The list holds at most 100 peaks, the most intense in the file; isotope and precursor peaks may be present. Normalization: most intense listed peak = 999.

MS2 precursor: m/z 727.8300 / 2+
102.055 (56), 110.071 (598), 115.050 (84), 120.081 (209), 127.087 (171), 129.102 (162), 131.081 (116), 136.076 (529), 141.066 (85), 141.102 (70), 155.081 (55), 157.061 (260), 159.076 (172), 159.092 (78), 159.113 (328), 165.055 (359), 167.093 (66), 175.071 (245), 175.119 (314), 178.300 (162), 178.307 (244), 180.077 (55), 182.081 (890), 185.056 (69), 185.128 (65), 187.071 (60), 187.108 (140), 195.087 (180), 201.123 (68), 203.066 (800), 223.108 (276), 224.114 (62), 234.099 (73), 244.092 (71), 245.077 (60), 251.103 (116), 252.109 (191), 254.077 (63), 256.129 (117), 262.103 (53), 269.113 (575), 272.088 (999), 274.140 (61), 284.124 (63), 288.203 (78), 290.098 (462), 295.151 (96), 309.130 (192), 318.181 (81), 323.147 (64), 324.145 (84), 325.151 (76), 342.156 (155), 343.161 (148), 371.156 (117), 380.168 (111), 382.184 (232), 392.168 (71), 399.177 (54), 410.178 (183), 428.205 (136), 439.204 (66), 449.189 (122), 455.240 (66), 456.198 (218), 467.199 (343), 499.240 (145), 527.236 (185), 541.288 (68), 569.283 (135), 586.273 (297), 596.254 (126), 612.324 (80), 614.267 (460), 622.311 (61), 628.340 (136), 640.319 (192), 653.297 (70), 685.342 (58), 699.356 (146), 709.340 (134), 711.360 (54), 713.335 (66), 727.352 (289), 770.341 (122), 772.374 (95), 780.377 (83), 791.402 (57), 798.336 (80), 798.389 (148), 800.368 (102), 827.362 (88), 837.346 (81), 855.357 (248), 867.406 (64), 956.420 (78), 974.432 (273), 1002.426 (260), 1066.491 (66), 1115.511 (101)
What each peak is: 182.081: y1 +Y | 269.113: y2 +S | 1066.491: y11 | 203.066: b2 +SD | 290.098: b3 +S | 798.336: b9 | 855.357: b10 +G | 1002.426: b11 +F | 1115.511: b12 +L | 251.103: y2-H2O | 185.056: b2-H2O | 272.088: b3-H2O | 371.156: b4-H2O | 837.346: b10-H2O | 175.071: a2 | 262.103: a3 | 770.341: a9 | 827.362: a10 | 974.432: a11 | 252.109: int(GGH) | 256.129: int(SVS-H2O) | 274.140: int(SVS) | 309.130: int(GGHG) | 318.181: int(GFL) | 323.147: int(AGGH) | 342.156: int(HGF) | 399.177: int(GHGF) | 455.240: int(HGFL) | 110.071: Imm-H | 120.081: Imm-F | 136.076: Imm-Y
Putative peptide: SDSVSAGGHGFLASY (99%)
Formula: C63H91N17O23
Precursor mass error: -1.3 ppm
Matched intensity: 46%
Backbone bonds with an ion: 9 of 14
Observed mass: 1453.645 Da
Order taken from the database: S1-D2, S5-H9

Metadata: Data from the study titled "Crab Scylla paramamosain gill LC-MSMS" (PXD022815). The sample material stems from Scylla paramamosain. The enzyme used for digestion was trypsin. MS/MS on Orbitrap Fusion Lumos, fragmentation by HCD.